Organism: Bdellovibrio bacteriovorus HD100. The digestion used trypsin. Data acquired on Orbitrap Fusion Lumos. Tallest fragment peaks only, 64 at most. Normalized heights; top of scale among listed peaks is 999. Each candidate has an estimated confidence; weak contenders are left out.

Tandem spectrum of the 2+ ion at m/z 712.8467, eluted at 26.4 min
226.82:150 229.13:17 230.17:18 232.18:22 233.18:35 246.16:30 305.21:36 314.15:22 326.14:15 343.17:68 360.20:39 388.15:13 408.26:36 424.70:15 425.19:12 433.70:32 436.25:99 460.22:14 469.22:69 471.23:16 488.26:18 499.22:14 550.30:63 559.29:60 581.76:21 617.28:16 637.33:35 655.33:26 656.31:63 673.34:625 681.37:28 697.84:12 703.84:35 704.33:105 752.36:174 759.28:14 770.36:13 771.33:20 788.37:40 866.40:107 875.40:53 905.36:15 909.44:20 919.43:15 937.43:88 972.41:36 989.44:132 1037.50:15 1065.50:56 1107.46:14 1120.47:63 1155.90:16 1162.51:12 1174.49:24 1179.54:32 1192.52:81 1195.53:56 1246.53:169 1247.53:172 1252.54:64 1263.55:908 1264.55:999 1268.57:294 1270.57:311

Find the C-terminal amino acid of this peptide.
Arginine, symbol R.

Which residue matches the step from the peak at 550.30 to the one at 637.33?
Observed 87.03, residue mass 87.03, matched to serine (S).

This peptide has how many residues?
10 residues in total.

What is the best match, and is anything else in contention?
{"[+304.2071]-MNSDNAQNAR": 0.99}

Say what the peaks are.
229.13,y2-17
246.16,y2
305.21,intact tag
314.15,int NAQ
343.17,y3-17
360.20,y3
388.15,int SDNA
408.26,a1
436.25,b1
471.23,y4-17
488.26,y4
550.30,b2
559.29,y5
637.33,b3
656.31,y6-17
673.34,y6
703.84,parent-18(2+)
704.33,parent-17(2+)
752.36,b4
770.36,y7-18
771.33,y7-17
788.37,y7
866.40,b5
875.40,y8
909.44,a6
919.43,b6-18
937.43,b6
972.41,y9-17
989.44,y9
1037.50,a7
1065.50,b7
1162.51,b8-17
1179.54,b8

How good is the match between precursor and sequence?
The calculated value is m/z 712.8472, and the resulting error is -0.7 ppm.

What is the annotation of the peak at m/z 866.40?
The peak at m/z 866.40 comes from b5, that is, the first 5 residues (MNSDN), charge 1+.

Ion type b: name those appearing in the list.
b1, b2, b3, b4, b5, b6, b7 and b8.